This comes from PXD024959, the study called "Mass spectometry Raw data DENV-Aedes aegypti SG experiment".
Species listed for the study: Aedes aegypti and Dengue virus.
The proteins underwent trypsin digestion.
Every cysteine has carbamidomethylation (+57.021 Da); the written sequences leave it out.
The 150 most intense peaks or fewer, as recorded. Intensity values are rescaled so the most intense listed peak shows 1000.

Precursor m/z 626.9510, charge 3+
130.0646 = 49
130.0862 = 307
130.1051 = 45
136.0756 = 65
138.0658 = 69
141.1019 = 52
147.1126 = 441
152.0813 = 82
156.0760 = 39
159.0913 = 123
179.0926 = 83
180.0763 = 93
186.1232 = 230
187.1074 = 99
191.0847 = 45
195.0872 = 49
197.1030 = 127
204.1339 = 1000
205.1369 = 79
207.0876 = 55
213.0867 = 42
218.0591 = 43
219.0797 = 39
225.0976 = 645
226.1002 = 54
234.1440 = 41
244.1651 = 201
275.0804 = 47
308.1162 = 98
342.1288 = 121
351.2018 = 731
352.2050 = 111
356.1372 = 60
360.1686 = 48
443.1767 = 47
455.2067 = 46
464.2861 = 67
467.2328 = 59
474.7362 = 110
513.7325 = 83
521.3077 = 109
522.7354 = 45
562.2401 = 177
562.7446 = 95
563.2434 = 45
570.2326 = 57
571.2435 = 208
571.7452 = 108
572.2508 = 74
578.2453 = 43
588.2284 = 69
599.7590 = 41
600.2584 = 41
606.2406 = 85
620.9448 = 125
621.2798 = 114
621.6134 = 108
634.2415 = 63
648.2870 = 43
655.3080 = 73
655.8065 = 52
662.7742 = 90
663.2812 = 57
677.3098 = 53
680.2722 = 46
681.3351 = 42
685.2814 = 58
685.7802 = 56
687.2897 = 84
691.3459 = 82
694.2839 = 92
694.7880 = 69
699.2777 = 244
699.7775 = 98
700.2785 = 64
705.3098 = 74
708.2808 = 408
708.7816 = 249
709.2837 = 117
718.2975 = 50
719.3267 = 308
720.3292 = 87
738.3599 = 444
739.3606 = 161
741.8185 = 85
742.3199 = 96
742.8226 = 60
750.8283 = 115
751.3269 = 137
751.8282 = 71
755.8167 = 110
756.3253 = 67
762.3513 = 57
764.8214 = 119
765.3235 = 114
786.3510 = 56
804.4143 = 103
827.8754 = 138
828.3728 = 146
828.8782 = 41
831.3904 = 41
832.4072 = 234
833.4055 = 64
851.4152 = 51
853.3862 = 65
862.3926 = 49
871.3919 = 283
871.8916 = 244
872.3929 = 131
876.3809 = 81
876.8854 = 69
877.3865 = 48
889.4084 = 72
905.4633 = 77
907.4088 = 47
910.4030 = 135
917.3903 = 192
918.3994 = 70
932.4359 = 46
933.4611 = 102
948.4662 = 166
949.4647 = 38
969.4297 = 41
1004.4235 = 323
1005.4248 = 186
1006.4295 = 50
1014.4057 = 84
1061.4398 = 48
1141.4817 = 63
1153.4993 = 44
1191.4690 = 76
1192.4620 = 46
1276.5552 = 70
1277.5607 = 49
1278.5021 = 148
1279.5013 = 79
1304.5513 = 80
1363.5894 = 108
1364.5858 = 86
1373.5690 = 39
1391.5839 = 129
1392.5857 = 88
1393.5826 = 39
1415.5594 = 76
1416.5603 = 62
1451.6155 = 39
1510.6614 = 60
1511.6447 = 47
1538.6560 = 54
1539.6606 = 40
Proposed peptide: HSMVDRGWGN(deam)GCGLFGK (0.99)
Formula: C80H119N25O24S2
Mass error: +0.6 ppm
Bond coverage: 15 of 16
Neutral mass: 1877.831 Da
Annotated peaks: 147.1126: y1; 204.1339: y2; 351.2018: y3; 464.2861: y4; 521.3077: y5; 681.3351: y6; 738.3599: y7; 853.3862: y8; 910.4030: y9; 1153.4993: y11; 655.3080: y12^2; 762.3513: y14^2; 827.8754: y15^2; 871.3919: y16^2; 225.0976: b2; 356.1372: b3; 455.2067: b4; 570.2326: b5; 969.4297: b8; 513.7325: b9^2; 1141.4817: b10; 571.2435: b10^2; 599.7590: b11^2; 1415.5594: b13; 708.2808: b13^2; 764.8214: b14^2; 130.0862: y1-NH3; 186.1232: y2-H2O; 187.1074: y2-NH3; 862.3926: y16-H2O^2; 207.0876: b2-H2O; 562.2401: b10-H2O^2; 699.2777: b13-H2O^2; 755.8167: b14-H2O^2; 197.1030: a2; 620.9448: prec-H2O^3; 191.0847: int. SM-CO; 218.0591: int. GC; 219.0797: int. SM; 275.0804: int. GCG; 159.0913: imm. W; 205.1369: y2 iso1; 226.1002: b2 iso1; 352.2050: y3 iso1; 562.7446: b10-H2O^2 iso1; 563.2434: b10-H2O^2 iso2; 571.7452: b10^2 iso1; 572.2508: b10^2 iso2; 600.2584: b11^2 iso1; 621.2798: prec-H2O^3 iso1; 621.6134: prec-H2O^3 iso2; 655.8065: y12^2 iso1; 699.7775: b13-H2O^2 iso1; 700.2785: b13-H2O^2 iso2; 708.7816: b13^2 iso1; 709.2837: b13^2 iso2; 739.3606: y7 iso1; 756.3253: b14-H2O^2 iso1; 765.3235: b14^2 iso1; 828.3728: y15^2 iso1; 828.8782: y15^2 iso2; 871.8916: y16^2 iso1; 872.3929: y16^2 iso2; 1416.5603: b13 iso1